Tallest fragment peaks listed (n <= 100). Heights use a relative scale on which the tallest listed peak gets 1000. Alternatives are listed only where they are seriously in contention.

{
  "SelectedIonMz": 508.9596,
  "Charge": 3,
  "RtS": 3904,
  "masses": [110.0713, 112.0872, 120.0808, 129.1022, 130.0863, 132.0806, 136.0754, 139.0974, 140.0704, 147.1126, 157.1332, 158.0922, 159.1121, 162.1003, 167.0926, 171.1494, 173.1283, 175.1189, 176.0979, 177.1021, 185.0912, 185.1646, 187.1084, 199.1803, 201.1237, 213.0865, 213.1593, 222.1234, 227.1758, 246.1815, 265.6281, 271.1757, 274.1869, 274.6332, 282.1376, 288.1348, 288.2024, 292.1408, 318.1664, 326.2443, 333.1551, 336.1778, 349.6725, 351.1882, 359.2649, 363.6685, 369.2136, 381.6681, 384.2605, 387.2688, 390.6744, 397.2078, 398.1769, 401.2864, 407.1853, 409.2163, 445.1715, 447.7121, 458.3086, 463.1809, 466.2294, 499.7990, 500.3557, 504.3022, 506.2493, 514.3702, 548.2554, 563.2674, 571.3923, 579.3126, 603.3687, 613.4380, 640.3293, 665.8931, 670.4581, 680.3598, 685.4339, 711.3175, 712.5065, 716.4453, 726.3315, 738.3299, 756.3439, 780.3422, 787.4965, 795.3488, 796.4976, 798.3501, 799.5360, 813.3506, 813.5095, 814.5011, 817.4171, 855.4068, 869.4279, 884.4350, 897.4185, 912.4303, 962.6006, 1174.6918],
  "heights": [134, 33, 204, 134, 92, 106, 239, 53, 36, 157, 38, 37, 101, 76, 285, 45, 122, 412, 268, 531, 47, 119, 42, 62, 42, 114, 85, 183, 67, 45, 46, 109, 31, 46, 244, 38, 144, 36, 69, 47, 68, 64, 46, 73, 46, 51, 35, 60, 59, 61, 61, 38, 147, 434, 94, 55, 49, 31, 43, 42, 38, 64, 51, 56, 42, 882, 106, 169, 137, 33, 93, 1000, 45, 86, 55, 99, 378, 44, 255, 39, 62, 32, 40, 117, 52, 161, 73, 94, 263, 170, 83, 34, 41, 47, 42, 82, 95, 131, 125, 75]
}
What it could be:
- RH(cam)PDYSVVLLLR, about even
- (cam)-RHPDYSVVLLLR, less likely
Measured neutral mass: 1523.857 Da
Peak identities, taking the likeliest candidate: imm. H (110.07), imm. R-17 (112.09), imm. Y (136.08), y1-17 (158.09), int SV-28 (159.11), b2-18^2+ (167.09), y1 (175.12), b2^2+ (176.10), int PD-28 (185.09), int VL-28 (185.16), int SV (187.11), int LL-28 (199.18), int PD (213.09), int VL (213.16), int LL (227.18), y2-17 (271.18), b4^2+ (282.14), y2 (288.20), int H(cam)P (292.14), int VLL (326.24), b2 (351.19), b5^2+ (363.67), y3-17 (384.26), b6-18^2+ (398.18), y3 (401.29), b6^2+ (407.19), b7-18^2+ (447.71), int PDYS (463.18), b8^2+ (506.25), y4 (514.37), b4 (563.27), y5 (613.44), y6 (712.51), b5 (726.33), b6-18 (795.35), y7 (799.54), a7 (884.44), b7 (912.43), y8 (962.60)

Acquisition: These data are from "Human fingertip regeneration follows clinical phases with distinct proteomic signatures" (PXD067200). The origin of the sample is Homo sapiens. Conditions of this sample: material: wound fluid; clinical group: fingertip amputation wound; treatment: silicone finger cap. Proteins were proteolysed with trypsin. Recorded on Q Exactive HF.